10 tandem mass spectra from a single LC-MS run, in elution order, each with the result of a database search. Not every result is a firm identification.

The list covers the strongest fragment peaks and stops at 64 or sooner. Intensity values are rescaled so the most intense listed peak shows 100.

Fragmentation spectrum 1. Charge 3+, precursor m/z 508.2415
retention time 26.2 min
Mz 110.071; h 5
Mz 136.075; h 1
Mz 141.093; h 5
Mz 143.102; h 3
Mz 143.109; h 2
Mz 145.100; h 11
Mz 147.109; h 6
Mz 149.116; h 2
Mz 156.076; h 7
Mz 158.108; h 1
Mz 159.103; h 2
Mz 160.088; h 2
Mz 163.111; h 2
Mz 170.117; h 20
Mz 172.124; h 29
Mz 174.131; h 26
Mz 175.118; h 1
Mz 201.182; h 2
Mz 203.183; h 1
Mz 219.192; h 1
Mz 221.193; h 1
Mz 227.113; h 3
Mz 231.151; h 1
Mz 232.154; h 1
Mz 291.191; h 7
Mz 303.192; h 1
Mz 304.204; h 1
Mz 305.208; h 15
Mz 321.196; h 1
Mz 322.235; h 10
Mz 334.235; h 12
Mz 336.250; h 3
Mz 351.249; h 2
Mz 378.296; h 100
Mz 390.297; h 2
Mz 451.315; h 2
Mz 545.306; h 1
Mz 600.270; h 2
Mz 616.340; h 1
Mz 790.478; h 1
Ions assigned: 175.12 is y1, 545.31 is y5, 616.34 is y6, 600.27 is b6
Peptide: RDSPSGFC[+57.0215]AAEAVR [0.70]; anything else [0.30]
Observed mass: 1521.703 Da

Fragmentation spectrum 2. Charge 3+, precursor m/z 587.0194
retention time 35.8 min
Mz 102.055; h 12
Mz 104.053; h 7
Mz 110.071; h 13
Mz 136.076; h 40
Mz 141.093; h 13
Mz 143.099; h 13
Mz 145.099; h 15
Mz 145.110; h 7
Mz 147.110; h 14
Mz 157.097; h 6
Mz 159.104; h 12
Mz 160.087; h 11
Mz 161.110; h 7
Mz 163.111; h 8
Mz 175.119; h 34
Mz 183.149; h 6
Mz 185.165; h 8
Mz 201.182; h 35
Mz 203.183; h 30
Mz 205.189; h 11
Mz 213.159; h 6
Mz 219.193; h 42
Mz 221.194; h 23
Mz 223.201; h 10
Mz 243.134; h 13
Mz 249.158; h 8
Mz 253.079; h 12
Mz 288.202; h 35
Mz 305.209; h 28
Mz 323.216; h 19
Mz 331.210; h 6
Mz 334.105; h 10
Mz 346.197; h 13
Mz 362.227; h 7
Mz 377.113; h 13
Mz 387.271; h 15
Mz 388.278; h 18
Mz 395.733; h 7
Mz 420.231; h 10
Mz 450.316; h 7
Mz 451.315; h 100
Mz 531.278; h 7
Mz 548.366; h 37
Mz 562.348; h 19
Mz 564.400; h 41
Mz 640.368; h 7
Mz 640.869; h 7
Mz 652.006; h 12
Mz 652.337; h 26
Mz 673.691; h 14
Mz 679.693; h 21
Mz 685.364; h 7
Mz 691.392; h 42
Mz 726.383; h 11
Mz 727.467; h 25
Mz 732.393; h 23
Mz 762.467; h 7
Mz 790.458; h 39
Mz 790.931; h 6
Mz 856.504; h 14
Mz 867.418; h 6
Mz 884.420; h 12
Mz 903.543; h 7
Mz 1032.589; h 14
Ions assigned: 451.32 is y1, 564.40 is y2, 727.47 is y3, 856.50 is y4, 790.46 is b5, 903.54 is b6, 1032.59 is b7, 762.47 is a5, 136.08 is immonium Y, 305.21 is tag ion
Peptide: [+304.2054]-DISGLLQ[+0.9840]YLK[+304.2054] [0.99]
Observed mass: 1758.036 Da; Order not fixed by the main ion series: D1-L5

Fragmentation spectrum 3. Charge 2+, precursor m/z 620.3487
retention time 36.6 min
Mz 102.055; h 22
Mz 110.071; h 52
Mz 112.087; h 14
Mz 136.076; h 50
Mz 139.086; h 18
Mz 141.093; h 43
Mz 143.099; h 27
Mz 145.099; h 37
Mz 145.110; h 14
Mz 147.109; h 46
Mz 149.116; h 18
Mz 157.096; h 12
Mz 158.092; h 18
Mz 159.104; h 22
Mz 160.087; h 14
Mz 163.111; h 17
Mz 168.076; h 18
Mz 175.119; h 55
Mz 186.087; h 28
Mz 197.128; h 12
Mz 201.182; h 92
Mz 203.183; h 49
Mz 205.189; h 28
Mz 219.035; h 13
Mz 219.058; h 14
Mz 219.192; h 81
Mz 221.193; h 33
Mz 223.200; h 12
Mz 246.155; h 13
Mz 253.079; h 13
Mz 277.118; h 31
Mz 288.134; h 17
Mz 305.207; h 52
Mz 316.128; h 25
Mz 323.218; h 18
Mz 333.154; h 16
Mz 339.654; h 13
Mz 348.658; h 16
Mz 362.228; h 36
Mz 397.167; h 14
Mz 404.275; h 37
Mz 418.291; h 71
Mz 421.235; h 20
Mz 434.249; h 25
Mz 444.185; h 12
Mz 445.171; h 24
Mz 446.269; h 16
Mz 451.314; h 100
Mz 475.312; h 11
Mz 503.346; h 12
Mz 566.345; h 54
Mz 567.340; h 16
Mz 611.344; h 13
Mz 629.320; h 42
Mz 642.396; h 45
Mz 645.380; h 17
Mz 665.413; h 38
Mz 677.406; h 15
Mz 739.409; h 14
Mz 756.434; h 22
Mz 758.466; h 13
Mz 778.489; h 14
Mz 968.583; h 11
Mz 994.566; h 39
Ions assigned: 451.31 is y1, 566.35 is y2, 665.41 is y3, 778.49 is y4, 186.09 is b2, 333.15 is b3, 168.08 is b2-H2O, 316.13 is b3-NH3, 444.19 is b4-H2O, 445.17 is b4-NH3, 158.09 is a2, 611.34 is p-H2O++, 102.06 is immonium E
Peptide: QGFELVDK[+304.2054] [0.99]
Observed mass: 1238.683 Da; Order not fixed by the main ion series: Q1-G2

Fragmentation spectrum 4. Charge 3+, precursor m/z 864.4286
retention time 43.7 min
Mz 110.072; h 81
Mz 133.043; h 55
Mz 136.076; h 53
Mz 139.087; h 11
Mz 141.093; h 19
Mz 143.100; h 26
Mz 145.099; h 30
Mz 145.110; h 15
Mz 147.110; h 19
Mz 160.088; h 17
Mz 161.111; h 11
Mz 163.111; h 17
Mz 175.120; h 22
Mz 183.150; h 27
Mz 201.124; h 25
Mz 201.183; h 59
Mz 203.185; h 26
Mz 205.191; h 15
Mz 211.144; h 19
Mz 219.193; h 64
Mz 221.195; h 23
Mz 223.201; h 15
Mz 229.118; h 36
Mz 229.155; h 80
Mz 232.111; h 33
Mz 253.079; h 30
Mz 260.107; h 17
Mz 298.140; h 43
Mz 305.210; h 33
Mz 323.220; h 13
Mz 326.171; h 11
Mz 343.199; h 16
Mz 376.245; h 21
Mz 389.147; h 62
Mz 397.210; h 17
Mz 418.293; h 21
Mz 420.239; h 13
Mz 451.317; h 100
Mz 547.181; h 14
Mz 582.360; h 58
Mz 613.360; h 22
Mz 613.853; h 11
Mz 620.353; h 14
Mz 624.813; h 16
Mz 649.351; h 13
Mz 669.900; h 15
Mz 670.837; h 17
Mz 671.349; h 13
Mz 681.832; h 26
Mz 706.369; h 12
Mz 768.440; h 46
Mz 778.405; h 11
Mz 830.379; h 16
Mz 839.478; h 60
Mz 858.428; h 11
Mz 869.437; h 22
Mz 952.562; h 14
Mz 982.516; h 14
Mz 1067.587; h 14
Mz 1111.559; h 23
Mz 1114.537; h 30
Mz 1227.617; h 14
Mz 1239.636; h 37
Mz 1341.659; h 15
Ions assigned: 175.12 is y1, 830.38 is y7, 1114.54 is y10, 1227.62 is y11, 1341.66 is y12, 376.25 is b1, 649.35 is b4, 706.37 is b5, 869.44 is b6, 982.52 is b7, 1111.56 is b8, 624.81 is b9++, 681.83 is b10++, 110.07 is immonium H, 136.08 is immonium Y
Peptide: [+304.2054]-ATGDGYLEHNLGNIYNSAYGR as its M+2 isotope [0.99]
Observed mass: 2590.264 Da (M+2 peak); Order not fixed by the main ion series: T2-D4, G12-I14, Y15-G20

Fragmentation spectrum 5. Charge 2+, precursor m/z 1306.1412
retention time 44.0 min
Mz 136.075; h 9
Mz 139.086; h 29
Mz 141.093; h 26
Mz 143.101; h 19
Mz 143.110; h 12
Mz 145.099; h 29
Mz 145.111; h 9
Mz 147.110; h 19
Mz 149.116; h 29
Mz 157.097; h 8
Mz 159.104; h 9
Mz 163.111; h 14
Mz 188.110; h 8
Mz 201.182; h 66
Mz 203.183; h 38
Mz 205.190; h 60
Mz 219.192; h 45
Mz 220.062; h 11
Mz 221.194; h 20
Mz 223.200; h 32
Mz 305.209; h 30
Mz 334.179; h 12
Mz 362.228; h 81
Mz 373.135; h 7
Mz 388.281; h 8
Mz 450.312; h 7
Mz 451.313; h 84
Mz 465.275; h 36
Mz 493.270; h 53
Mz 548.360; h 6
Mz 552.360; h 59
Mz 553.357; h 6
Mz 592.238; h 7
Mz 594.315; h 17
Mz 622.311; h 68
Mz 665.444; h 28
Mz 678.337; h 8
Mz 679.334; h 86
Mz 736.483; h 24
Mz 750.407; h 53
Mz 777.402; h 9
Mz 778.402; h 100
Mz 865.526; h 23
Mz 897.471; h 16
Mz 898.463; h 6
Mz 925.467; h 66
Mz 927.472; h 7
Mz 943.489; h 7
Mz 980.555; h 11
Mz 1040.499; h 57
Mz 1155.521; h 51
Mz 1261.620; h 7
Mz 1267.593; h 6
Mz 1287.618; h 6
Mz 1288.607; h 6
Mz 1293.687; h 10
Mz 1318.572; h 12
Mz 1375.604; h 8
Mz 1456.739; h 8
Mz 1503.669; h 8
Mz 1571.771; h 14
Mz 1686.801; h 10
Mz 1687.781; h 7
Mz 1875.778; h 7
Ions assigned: 451.31 is y1, 552.36 is y2, 665.44 is y3, 736.48 is y4, 865.53 is y5, 980.56 is y6, 1293.69 is y9, 1456.74 is y10, 1571.77 is y11, 1686.80 is y12, 362.23 is b1, 493.27 is b2, 622.31 is b3, 679.33 is b4, 778.40 is b5, 925.47 is b6, 1040.50 is b7, 1155.52 is b8, 1318.57 is b9, 1375.60 is b10, 1503.67 is b11, 1875.78 is b14, 465.28 is a2, 594.32 is a3, 750.41 is a5, 897.47 is a6, 157.10 is int(GV), 373.14 is int(QDE), 136.08 is immonium Y, 305.21 is tag ion
Peptide: [+304.2054]-GMEGVFN[+0.9840]DYGQQDEALTK[+304.2054] [0.99]
Observed mass: 2610.268 Da; Order not fixed by the main ion series: none

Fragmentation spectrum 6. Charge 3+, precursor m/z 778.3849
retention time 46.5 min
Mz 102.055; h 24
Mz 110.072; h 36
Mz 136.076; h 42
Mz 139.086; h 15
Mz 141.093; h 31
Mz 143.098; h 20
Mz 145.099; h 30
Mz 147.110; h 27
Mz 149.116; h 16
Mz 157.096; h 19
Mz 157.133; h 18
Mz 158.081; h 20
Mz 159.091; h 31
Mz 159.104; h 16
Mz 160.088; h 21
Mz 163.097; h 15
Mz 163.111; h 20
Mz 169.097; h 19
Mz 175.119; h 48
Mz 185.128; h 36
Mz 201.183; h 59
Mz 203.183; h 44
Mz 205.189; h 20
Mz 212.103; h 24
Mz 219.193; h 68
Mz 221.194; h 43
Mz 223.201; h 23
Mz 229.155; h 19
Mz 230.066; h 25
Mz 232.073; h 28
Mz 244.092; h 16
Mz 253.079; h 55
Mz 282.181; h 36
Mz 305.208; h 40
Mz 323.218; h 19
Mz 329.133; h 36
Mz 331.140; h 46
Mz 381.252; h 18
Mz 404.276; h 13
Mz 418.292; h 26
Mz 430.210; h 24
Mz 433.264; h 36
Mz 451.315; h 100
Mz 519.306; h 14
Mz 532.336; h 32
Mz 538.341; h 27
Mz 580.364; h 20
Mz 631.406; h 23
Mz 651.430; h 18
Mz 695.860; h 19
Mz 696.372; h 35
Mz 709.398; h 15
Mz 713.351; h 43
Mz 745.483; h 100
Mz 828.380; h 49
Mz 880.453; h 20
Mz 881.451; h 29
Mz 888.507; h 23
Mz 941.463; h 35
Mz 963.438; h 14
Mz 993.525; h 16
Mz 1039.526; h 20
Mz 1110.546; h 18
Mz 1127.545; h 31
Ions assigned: 451.32 is y1, 580.36 is y2, 709.40 is y3, 881.45 is y5, 1039.53 is y7, 1110.55 is y8, 185.13 is b2, 963.44 is b9, 157.13 is a2, 102.06 is immonium E, 136.08 is immonium Y
Peptide: IAASYDVQDFIAGTGDEEK[+304.2054] [0.90]
Observed mass: 2332.133 Da; Order not fixed by the main ion series: I1-A2, A3-D9, F10-I11, G13-T14, G15-D16

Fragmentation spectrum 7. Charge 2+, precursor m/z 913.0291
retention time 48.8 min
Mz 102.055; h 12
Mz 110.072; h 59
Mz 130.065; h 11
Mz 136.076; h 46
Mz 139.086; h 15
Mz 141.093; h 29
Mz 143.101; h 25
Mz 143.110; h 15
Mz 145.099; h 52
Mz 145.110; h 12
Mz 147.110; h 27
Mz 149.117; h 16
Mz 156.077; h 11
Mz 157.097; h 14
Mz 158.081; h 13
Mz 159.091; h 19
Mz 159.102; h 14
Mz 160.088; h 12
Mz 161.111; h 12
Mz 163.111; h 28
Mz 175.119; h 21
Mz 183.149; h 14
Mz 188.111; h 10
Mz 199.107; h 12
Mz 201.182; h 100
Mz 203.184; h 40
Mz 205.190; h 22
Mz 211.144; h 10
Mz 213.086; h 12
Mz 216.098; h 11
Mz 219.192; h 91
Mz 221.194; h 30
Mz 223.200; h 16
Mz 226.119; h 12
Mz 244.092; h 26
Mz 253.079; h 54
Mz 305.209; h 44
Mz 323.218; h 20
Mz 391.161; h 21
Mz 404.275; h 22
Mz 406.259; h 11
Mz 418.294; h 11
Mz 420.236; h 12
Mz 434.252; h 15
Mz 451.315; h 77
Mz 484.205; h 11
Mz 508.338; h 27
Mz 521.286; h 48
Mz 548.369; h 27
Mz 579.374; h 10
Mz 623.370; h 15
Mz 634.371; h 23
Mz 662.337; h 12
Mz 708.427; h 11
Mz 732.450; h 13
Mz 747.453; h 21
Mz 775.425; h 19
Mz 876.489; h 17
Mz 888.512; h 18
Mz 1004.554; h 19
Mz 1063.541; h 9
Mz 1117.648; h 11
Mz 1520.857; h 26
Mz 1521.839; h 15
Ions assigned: 451.32 is y1, 579.37 is y2, 406.26 is b1, 521.29 is b2, 634.37 is b3, 747.45 is b4, 876.49 is b5, 1004.55 is b6, 1117.65 is b7, 102.06 is immonium E
Peptide: [+304.2054]-TDLLEQIEQK[+304.2054] [0.99]
Observed mass: 1824.044 Da; Order not fixed by the main ion series: none

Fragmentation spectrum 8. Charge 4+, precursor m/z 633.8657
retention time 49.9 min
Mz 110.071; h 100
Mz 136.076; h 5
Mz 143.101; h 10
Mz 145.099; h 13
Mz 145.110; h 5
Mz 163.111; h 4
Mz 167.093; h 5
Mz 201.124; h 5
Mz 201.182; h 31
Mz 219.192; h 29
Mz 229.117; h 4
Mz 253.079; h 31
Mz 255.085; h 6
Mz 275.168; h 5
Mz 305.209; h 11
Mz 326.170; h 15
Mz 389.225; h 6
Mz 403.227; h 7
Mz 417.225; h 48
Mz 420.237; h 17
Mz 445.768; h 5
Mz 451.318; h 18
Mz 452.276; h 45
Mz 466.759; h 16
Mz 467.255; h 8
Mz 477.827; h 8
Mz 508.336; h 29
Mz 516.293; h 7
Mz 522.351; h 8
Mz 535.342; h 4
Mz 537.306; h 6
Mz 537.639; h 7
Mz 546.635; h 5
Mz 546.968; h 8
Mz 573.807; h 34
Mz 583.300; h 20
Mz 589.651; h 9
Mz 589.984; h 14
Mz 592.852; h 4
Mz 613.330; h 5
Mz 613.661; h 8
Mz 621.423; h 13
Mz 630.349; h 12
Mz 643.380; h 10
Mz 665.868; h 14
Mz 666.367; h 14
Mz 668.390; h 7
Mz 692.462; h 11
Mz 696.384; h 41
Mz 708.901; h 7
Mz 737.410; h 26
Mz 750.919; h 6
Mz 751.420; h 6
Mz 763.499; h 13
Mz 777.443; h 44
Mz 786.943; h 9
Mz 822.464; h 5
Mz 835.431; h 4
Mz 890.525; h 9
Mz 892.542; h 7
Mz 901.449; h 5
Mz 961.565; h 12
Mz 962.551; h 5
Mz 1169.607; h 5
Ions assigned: 451.32 is y1, 508.34 is y2, 621.42 is y3, 692.46 is y4, 763.50 is y5, 892.54 is y6, 420.24 is b1, 583.30 is b2, 696.38 is b3, 417.23 is b4++, 466.76 is b5++, 516.29 is b6++, 573.81 is b7++, 630.35 is b8++, 665.87 is b9++, 750.92 is b11++, 546.64 is b12+++, 589.65 is b13+++, 613.33 is b14+++, 668.39 is a3, 201.12 is int(DL-CO), 229.12 is int(DL), 110.07 is immonium H, 136.08 is immonium Y, 305.21 is tag ion, 546.97 is b12+++ iso1, 589.98 is b13+++ iso1, 613.66 is b14+++ iso1, 666.37 is b9++ iso1, 751.42 is b11++ iso1
Peptide: [+304.2054]-DYIHVVDLALGHEAALGK[+304.2054] as its M+3 isotope [0.99]
Observed mass: 2531.434 Da (M+3 peak); Order not fixed by the main ion series: L10-G11

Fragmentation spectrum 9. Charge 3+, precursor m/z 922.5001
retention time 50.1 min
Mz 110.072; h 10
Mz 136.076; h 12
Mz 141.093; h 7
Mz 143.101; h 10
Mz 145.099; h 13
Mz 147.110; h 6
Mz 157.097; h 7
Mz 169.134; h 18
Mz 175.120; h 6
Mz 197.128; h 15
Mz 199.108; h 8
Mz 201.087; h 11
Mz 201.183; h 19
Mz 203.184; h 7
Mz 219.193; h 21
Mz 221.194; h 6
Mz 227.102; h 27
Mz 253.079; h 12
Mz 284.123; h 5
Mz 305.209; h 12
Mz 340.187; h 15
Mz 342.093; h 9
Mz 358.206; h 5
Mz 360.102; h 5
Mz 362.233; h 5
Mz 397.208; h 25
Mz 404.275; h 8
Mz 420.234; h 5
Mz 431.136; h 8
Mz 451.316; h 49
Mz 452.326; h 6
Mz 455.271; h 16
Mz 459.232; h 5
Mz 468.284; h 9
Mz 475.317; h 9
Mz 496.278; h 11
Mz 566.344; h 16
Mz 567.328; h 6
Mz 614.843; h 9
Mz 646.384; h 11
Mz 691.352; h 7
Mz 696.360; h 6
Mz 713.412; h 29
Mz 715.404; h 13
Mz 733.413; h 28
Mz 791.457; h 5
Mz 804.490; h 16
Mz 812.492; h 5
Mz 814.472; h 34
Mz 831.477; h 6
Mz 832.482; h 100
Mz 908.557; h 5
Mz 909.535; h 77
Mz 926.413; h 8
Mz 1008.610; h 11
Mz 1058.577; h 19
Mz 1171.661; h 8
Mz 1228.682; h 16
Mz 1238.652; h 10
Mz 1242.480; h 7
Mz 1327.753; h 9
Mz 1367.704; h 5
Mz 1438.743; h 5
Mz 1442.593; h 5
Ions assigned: 451.32 is y1, 566.34 is y2, 713.41 is y3, 909.54 is y5, 455.27 is y5++, 1008.61 is y6, 1238.65 is y8, 1367.70 is y9, 1438.74 is y10, 362.23 is b1, 475.32 is b2, 646.38 is b4, 733.41 is b5, 832.48 is b6, 1058.58 is b8, 1171.66 is b9, 1228.68 is b10, 1327.75 is b11, 715.40 is b5-H2O, 814.47 is b6-H2O, 804.49 is a6, 157.10 is int(GV), 169.13 is int(VP-CO), 197.13 is int(VP), 199.11 is int(PE-CO), 201.09 is int(AE), 227.10 is int(PE), 340.19 is int(PEL), 342.09 is int(EN[+0.9840]D-H2O), 360.10 is int(EN[+0.9840]D), 397.21 is int(PELG), 496.28 is int(PELGV)
Peptide: [+304.2054]-GLGNSVPELGVAEN[+0.9840]DVPVFDK[+304.2054] [0.90]
Observed mass: 2764.478 Da; Order not fixed by the main ion series: G3-N4, P7-E8, N14-D15, P17-V18

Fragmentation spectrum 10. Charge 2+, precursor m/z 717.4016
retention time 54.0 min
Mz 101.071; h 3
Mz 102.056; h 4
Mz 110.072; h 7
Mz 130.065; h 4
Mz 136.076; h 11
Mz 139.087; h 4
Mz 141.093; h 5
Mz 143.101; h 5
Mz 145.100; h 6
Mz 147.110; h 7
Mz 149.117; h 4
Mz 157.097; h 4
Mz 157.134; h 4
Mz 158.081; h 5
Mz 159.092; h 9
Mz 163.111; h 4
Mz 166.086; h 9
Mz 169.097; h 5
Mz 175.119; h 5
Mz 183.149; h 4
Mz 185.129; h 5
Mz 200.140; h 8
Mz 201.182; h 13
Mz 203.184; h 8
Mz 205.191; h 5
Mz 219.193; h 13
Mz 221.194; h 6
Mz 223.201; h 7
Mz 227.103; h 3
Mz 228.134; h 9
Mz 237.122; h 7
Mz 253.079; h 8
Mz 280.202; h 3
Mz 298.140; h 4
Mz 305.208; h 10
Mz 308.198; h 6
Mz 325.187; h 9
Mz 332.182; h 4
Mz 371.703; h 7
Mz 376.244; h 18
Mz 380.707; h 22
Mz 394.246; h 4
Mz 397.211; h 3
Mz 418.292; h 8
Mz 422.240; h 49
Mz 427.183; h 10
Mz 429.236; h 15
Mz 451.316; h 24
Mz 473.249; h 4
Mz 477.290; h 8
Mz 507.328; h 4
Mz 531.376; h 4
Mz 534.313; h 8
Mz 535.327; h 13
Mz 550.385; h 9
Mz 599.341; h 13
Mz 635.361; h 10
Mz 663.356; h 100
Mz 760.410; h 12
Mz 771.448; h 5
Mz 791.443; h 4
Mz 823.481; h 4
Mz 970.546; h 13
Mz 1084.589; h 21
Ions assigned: 166.09 is y1, 237.12 is y2, 771.45 is y7, 376.24 is b1, 477.29 is b2, 534.31 is b3, 663.36 is b4, 760.41 is b5, 970.55 is b7, 1084.59 is b8, 635.36 is a4, 325.19 is int(PLN), 422.24 is int(PPLN), 102.06 is immonium E, 305.21 is tag ion
Peptide: [+304.2054]-ATGEPPLNLAF [0.99]
Observed mass: 1432.789 Da; Order not fixed by the main ion series: P6-L7

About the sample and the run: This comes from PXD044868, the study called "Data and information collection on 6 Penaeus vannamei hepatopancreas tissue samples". Organism: Penaeus vannamei. Shrimp (Penaeus vannamei) were injected with dsRNA against interferon regulatory factor (PvIRF) or control EGFP dsRNA, then infected with white spot syndrome virus 12 h later. Hepatopancreas was collected 12 h after infection, pooled into three subgroups per group, and profiled by iTRAQ quantitative proteomics. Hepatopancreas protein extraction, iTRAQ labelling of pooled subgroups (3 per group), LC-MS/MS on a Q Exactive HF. The sample: material: hepatopancreas; treatment: white spot syndrome virus infection; time: 12 h post infection. The protease used was trypsin. The mass spectrometer was Q Exactive HF.